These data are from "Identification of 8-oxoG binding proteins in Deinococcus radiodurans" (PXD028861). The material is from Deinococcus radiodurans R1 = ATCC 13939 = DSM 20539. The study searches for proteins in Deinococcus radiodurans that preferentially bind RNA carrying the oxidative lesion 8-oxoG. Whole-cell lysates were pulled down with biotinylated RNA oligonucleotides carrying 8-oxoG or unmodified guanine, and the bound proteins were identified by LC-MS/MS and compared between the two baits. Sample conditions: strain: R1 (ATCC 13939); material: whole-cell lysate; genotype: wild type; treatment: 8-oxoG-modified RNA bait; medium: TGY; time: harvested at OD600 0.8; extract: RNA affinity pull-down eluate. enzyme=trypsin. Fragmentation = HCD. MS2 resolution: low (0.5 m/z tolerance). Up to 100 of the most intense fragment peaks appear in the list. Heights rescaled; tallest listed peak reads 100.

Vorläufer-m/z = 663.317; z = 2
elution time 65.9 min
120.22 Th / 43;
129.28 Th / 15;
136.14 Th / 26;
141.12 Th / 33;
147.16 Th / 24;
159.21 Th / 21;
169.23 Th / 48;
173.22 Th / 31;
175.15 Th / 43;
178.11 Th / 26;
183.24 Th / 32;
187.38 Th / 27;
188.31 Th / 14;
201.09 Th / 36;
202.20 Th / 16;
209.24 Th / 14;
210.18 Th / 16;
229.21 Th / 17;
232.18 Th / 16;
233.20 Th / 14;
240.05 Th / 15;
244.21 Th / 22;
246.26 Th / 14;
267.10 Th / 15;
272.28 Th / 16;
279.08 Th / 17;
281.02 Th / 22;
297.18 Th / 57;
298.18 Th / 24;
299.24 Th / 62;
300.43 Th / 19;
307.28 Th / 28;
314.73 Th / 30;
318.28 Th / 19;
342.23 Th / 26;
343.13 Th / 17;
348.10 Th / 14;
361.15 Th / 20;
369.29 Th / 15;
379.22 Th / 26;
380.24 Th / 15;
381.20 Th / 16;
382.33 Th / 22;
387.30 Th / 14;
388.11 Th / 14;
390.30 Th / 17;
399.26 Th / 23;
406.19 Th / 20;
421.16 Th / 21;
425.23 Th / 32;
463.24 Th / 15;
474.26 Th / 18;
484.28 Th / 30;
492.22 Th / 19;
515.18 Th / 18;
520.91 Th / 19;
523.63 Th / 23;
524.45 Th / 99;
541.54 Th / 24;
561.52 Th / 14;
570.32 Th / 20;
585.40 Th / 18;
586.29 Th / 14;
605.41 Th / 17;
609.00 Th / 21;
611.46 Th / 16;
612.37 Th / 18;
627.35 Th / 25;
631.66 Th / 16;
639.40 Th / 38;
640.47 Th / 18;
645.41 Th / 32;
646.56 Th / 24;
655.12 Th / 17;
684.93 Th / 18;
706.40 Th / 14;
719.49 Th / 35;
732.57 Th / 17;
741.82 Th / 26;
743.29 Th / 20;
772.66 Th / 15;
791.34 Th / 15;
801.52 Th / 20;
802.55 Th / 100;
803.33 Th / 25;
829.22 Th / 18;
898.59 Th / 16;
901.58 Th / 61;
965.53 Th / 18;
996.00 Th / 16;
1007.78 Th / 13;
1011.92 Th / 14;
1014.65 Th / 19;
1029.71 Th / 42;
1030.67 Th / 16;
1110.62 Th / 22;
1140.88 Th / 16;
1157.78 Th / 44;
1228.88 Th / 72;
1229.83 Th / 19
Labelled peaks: y1 +R = 175.15, y4 +DYW = 639.40, y5 +Y = 802.55, y6 +V = 901.58, y7 +Q = 1029.71, y8 +Q = 1157.78, y9 +A = 1228.88, b2 +PA = 169.23, b3 +Q = 297.18, b4 +Q = 425.23, b8 = 965.53, a2 = 141.12, y3 or b5 = 524.45, imm. Y = 136.14, imm. W = 159.21, y4 isotope = 640.47, y7 isotope = 1030.67, y9 isotope = 1229.83
Peptide call: PAQQVYDYWR
Est. probability: 99%
Also possible: none close
Theoretical neutral mass: 1324.6200 Da
Protein: Coenzyme Q-binding protein COQ10 START domain-containing protein (DR_2377, Q9RRV8)
Protein positions: 84-93
Organism: Deinococcus radiodurans
Residues the ladder does not order: D7-Y8